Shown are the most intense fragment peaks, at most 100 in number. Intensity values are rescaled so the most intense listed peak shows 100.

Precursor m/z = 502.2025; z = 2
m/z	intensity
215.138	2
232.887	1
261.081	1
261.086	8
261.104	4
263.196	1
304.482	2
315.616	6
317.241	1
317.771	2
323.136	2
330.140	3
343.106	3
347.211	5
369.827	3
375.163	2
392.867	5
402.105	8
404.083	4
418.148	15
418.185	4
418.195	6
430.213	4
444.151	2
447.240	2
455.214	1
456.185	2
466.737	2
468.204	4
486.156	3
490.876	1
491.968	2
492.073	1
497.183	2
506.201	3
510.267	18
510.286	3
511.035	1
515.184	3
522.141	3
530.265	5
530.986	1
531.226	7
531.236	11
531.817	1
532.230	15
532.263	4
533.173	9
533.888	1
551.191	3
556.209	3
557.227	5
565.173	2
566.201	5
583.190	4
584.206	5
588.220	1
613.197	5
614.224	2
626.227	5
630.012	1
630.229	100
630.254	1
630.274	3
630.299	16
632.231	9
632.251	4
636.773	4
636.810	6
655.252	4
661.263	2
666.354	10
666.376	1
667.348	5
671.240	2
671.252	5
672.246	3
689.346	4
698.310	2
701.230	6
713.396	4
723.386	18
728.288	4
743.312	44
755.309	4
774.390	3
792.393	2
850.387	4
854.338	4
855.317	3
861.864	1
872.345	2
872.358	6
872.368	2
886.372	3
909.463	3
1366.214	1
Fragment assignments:
* 418.148 = y2 +Y[Phospho]R
* 533.173 = y3 +D
* 630.229 = y4 +P
* 315.616 = y4^2+
* 743.312 = y5 +L
* 872.358 = y6 +E
* 261.086 = b2 +ME
* 613.197 = y4-17
* 854.338 = y6-18
* 855.317 = y6-17
* 455.214 = ELPD internal
Peptide call: MELPDY[Phospho]R [firm]
Mods: phosphorylation on Y6; Molecular formula: C40H63N10O16PS; Intensity explained: 37%; Cleavages seen: 5 of 6; From protein: NADH dehydrogenase [ubiquinone] 1 beta subcomplex subunit 3 (NDUFB3, O43676); Organism: Homo sapiens

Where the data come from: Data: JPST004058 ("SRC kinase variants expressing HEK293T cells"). The sample analysed here came from Homo sapiens. Enzyme: trypsin.